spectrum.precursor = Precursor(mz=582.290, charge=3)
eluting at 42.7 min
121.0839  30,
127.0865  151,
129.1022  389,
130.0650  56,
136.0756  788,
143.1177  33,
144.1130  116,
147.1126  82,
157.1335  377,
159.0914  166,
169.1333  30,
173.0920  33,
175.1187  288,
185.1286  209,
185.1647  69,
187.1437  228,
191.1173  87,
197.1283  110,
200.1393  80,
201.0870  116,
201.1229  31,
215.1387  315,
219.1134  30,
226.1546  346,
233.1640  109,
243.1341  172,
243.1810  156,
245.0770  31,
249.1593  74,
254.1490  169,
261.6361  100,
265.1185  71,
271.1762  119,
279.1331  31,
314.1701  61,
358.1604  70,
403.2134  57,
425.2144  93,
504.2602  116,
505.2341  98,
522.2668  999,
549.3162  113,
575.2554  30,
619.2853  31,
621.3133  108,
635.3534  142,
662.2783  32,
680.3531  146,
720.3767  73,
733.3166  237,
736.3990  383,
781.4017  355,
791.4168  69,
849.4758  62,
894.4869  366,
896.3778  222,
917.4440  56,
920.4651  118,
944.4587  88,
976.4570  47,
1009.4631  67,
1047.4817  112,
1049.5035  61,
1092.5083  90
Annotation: 175.1187 y_1 +R | 425.2144 y_3 +SY | 522.2668 y_4 +P | 261.6361 y_4++ | 635.3534 y_5 +L | 736.3990 y_6 +T | 849.4758 y_7 +L | 575.2554 b_5 | 662.2783 b_6 +S | 733.3166 b_7 +A | 896.3778 b_8 +Y | 1009.4631 b_9 +L | 505.2341 b_9++ | 504.2602 y_4-H2O | 358.1604 b_7-H2O++ | 1092.5083 b_10-H2O | 136.0756 immonium Y
Candidate: KMEDASAYLTLPSYR
How sure: secure, 99%
PTMs: none
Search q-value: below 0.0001
Taxon: Homo sapiens
Order not shown by the fragments: K1-A5, S13-Y14

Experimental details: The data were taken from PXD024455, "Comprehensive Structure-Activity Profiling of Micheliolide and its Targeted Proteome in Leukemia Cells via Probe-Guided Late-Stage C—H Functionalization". The sample derives from Homo sapiens. Conditions of this sample: strain: M9-ENL1; material: cell lysate; extract: neutravidin pull-down with biotinylated micheliolide probe. For digestion, trypsin was used. Setup: Q Exactive Plus, HCD.